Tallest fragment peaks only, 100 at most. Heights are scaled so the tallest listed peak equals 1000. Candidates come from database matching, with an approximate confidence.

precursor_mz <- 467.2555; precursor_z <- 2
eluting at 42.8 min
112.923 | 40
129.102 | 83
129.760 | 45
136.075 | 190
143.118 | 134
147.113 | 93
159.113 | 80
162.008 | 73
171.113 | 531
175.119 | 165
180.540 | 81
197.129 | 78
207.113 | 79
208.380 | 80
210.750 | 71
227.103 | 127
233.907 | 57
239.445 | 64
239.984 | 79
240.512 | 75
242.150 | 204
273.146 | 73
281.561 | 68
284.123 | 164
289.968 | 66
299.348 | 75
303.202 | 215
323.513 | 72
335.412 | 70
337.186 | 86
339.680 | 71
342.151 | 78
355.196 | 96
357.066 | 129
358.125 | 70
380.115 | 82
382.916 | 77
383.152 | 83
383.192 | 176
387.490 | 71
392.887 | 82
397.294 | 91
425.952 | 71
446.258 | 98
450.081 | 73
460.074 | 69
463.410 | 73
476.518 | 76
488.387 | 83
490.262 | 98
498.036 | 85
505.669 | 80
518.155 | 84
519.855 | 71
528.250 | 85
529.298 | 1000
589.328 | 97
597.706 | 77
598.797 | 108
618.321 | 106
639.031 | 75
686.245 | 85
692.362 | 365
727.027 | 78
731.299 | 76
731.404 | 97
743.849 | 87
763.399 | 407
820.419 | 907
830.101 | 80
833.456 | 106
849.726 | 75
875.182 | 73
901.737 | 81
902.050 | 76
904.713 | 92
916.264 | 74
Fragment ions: 147.113 is y(1) +K | 303.202 is y(3) +GV | 529.298 is y(5) +PE | 692.362 is y(6) +Y | 763.399 is y(7) +A | 820.419 is y(8) +G | 171.113 is b(2) +LG | 242.150 is b(3) +A | 129.102 is y(1)-H2O | 143.118 is a(2) | 227.103 is internal PE | 284.123 is internal PEG | 383.192 is internal PEGV | 136.075 is Y immonium
Proposed peptides:
* LGAYPEGVK | 0.99
Mods: none | Chemical formula: C43H68N10O13 | Error: -0.3 ppm | Explained intensity: 47% | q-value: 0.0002 | Protein match: STI1 domain-containing protein (CHLRE_03g189950v5, A0A2K3DY96) | Protein positions: 435-443 | Measured neutral mass: 932.496 Da | Order not fixed by the main ion series: P5-E6, G7-V8

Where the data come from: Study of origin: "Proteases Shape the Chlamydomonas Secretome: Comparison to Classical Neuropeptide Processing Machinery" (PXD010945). The sample is from Chlamydomonas reinhardtii. Recorded for this sample: material: soluble secretome of mating gametes; extract: SDS-PAGE gel slice, tryptic digest. Digested with trypsin. MS/MS acquired on Orbitrap Fusion.